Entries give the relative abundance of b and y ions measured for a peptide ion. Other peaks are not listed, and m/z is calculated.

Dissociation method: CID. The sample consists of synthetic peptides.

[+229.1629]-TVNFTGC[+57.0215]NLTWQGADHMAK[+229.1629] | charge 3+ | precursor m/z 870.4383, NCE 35
(289.680, 1) = y3^2
(331.218, 7) = b1
(358.210, 14) = y4^2
(376.276, 26) = y1
(415.723, 6) = y5^2
(430.286, 7) = b2
(447.313, 59) = y2
(451.242, 6) = y6^2
(479.753, 21) = y7^2
(543.782, 1) = y8^2
(544.329, 20) = b3
(578.353, 63) = y3
(636.821, 31) = y9^2
(687.345, 12) = y10^2
(691.398, 27) = b4
(715.412, 70) = y4
(743.887, 6) = y11^2
(792.445, 30) = b5
(800.909, 9) = y12^2
(830.439, 37) = y5
(849.467, 20) = b6
(880.924, 3) = y13^2
(901.476, 19) = y6
(909.435, 9) = y14^2
(958.498, 100) = y7
(959.959, 40) = y15^2
(1009.497, 17) = b7
(1016.481, 56) = b16^2
(1033.493, 8) = y16^2
(1082.001, 34) = b17^2
(1086.556, 17) = y8
(1090.514, 16) = y17^2
(1117.520, 25) = b18^2
(1123.540, 29) = b8
(1140.049, 6) = y18^2
(1236.624, 35) = b9
(1272.636, 28) = y9
(1337.672, 39) = b10
(1373.683, 13) = y10
(1523.751, 10) = b11
(1651.810, 12) = b12
(1708.831, 2) = b13
(1779.869, 4) = b14
(1894.896, 13) = b15

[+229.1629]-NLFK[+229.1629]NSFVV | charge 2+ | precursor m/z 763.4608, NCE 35
(344.213, 5) = b1
(457.297, 5) = b2
(481.315, 6) = b4^2
(538.337, 7) = b5^2
(581.853, 11) = b6^2
(604.366, 3) = b3
(655.387, 76) = b7^2
(704.921, 100) = b8^2
(922.556, 4) = y6
(961.624, 1) = b4
(1069.624, 6) = y7
(1182.708, 5) = y8

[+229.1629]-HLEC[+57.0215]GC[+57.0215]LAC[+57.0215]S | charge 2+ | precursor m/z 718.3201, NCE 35
(266.081, 21) = y2
(337.118, 5) = y3
(367.229, 2) = b1
(413.708, 2) = b5^2
(450.202, 5) = y4
(480.313, 8) = b2
(493.723, 24) = b6^2
(550.265, 29) = b7^2
(585.784, 100) = b8^2
(609.356, 19) = b3
(610.232, 12) = y5
(665.799, 100) = b9^2
(667.254, 11) = y6
(769.386, 7) = b4
(826.408, 6) = b5
(827.284, 9) = y7
(956.327, 4) = y8
(986.439, 17) = b6
(1069.411, 1) = y9
(1099.523, 39) = b7
(1170.560, 58) = b8

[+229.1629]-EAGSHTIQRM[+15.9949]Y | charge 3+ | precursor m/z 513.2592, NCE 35
(356.185, 86) = b5^2
(359.213, 14) = b1
(406.709, 100) = b6^2
(414.208, 7) = y6^2
(463.251, 21) = b7^2
(482.737, 14) = y7^2
(485.218, 21) = y3
(527.280, 14) = b8^2
(574.303, 57) = b4
(590.282, 14) = y10^2
(605.331, 14) = b9^2
(613.276, 71) = y4
(678.848, 7) = b10^2
(711.362, 14) = b5
(726.360, 64) = y5
(827.408, 57) = y6

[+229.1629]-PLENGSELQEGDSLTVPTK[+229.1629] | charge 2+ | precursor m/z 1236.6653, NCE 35
(376.276, 11) = y1
(440.307, 4) = b2
(477.323, 4) = y2
(569.350, 8) = b3
(573.832, 3) = y9^2
(574.376, 100) = y3
(673.445, 11) = y4
(683.393, 6) = b4
(740.414, 4) = b5
(758.925, 1) = y12^2
(774.492, 8) = y5
(827.446, 5) = b6
(887.576, 3) = y6
(895.473, 2) = y15^2
(952.494, 2) = y16^2
(956.489, 15) = b7
(974.608, 30) = y7
(1069.573, 12) = b8
(1089.635, 3) = y8
(1146.657, 9) = y9
(1197.631, 15) = b9
(1275.699, 5) = y10
(1326.674, 9) = b10
(1383.695, 2) = b11
(1403.758, 2) = y11
(1498.722, 20) = b12
(1516.842, 3) = y12
(1585.754, 2) = b13
(1698.838, 3) = b14
(1732.917, 1) = y14
(1799.886, 4) = b15
(1898.954, 9) = b16
(1903.981, 1) = y16

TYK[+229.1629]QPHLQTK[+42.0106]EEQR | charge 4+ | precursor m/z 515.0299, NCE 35
(175.119, 4) = y1
(216.614, 1) = y3^2
(265.118, 6) = b2
(281.135, 2) = y4^2
(303.178, 16) = y2
(311.692, 13) = b3^2
(320.830, 6) = y7^3
(358.524, 4) = y8^3
(366.188, 6) = y5^2
(366.548, 4) = b7^3
(375.721, 15) = b4^2
(404.211, 3) = y9^3
(409.235, 3) = b8^3
(416.712, 7) = y6^2
(424.247, 1) = b5^2
(432.220, 37) = y3
(442.917, 5) = b9^3
(479.248, 6) = y11^3
(480.741, 2) = y7^2
(499.619, 92) = b10^3
(537.283, 9) = y8^2
(542.633, 56) = b11^3
(549.319, 3) = b7^2
(561.263, 100) = y4
(585.647, 15) = b12^3
(598.334, 55) = y12^3
(605.812, 2) = y9^2
(613.348, 17) = b8^2
(622.376, 8) = b3
(628.334, 7) = b13^3
(652.688, 3) = y13^3
(654.339, 49) = y10^2
(663.872, 59) = b9^2
(718.368, 8) = y11^2
(731.368, 5) = y5
(748.925, 28) = b10^2
(750.435, 7) = b4
(813.446, 9) = b11^2
(832.416, 2) = y6

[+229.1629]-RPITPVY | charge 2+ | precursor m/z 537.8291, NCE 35
(182.081, 4) = y1
(281.150, 4) = y2
(349.232, 13) = b4^2
(378.202, 16) = y3
(386.271, 7) = b1
(397.758, 13) = b5^2
(447.292, 100) = b6^2
(479.250, 72) = y4
(483.324, 1) = b2
(596.408, 5) = b3
(689.387, 4) = y6
(697.456, 12) = b4
(893.577, 13) = b6

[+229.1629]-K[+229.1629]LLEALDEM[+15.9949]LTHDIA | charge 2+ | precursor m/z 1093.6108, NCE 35
(455.225, 3) = y4
(556.273, 2) = y5
(587.428, 5) = b1
(621.397, 5) = b7^2
(669.357, 2) = y6
(685.918, 3) = b8^2
(700.512, 3) = b2
(743.858, 3) = y13^2
(759.436, 5) = b9^2
(813.596, 3) = b3
(816.392, 8) = y7
(866.502, 3) = b11^2
(935.031, 5) = b12^2
(942.639, 12) = b4
(945.435, 10) = y8
(992.545, 100) = b13^2
(1013.676, 7) = b5
(1049.087, 70) = b14^2
(1060.462, 8) = y9
(1126.760, 7) = b6
(1241.787, 28) = b7
(1244.583, 3) = y11
(1370.830, 8) = b8
(1517.865, 2) = b9
(1630.949, 3) = b10
(1731.997, 3) = b11

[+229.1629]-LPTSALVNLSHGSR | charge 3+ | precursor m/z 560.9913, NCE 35
(175.119, 3) = y1
(228.619, 1) = y4^2
(262.151, 3) = y2
(272.135, 8) = y5^2
(319.172, 15) = y3
(328.677, 9) = y6^2
(343.254, 8) = b1
(385.699, 10) = y7^2
(435.233, 22) = y8^2
(440.307, 3) = b2
(456.231, 55) = y4
(491.775, 9) = y9^2
(527.294, 21) = y10^2
(541.355, 17) = b3
(543.263, 100) = y5
(570.810, 5) = y11^2
(621.333, 1) = y12^2
(628.387, 26) = b4
(656.347, 22) = y6
(669.860, 21) = y13^2
(681.901, 12) = b11^2
(699.424, 80) = b5
(710.411, 6) = b12^2
(753.927, 9) = b13^2
(770.390, 81) = y7
(812.508, 70) = b6
(869.459, 28) = y8
(911.576, 15) = b7
(982.543, 3) = y9
(1025.619, 7) = b8
(1225.735, 2) = b10

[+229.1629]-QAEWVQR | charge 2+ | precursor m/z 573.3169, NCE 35
(175.119, 15) = y1
(303.178, 5) = y2
(358.229, 27) = b1
(359.188, 2) = y5^2
(402.246, 5) = y3
(429.266, 17) = b2
(558.308, 100) = b3
(588.325, 85) = y4
(717.368, 17) = y5
(744.388, 74) = b4
(788.405, 56) = y6
(843.456, 75) = b5
(971.515, 54) = b6

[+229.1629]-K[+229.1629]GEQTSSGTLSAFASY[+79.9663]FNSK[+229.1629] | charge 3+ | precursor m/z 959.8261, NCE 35
(376.276, 21) = y1
(387.250, 4) = b3^2
(451.279, 1) = b4^2
(463.308, 8) = y2
(527.744, 3) = y6^2
(545.319, 6) = b6^2
(563.263, 3) = y7^2
(577.351, 13) = y3
(587.428, 9) = b1
(588.835, 7) = b7^2
(617.346, 8) = b8^2
(636.797, 8) = y8^2
(644.450, 5) = b2
(667.869, 24) = b9^2
(672.315, 3) = y9^2
(715.831, 22) = y10^2
(724.419, 60) = y4
(767.927, 36) = b11^2
(772.373, 4) = y11^2
(773.492, 8) = b3
(803.446, 52) = b12^2
(822.897, 5) = y12^2
(851.408, 7) = y13^2
(876.980, 81) = b13^2
(901.551, 17) = b4
(912.499, 93) = b14^2
(938.440, 100) = y15^2
(967.449, 8) = y5
(988.964, 3) = y16^2
(1002.598, 6) = b5
(1052.993, 4) = y17^2
(1054.481, 41) = y6
(1077.530, 11) = b16^2
(1089.630, 7) = b6
(1117.514, 5) = y18^2
(1125.518, 42) = y7
(1146.025, 4) = y19^2
(1151.064, 14) = b17^2
(1176.662, 5) = b7
(1208.085, 7) = b18^2
(1233.684, 4) = b8
(1251.601, 11) = b19^2
(1272.586, 24) = y8
(1334.732, 8) = b9
(1343.623, 18) = y9
(1430.656, 16) = y10
(1447.816, 6) = b10
(1534.848, 2) = b11
(1543.740, 4) = y11
(1605.885, 2) = b12
(1701.809, 2) = y13
(1752.953, 2) = b13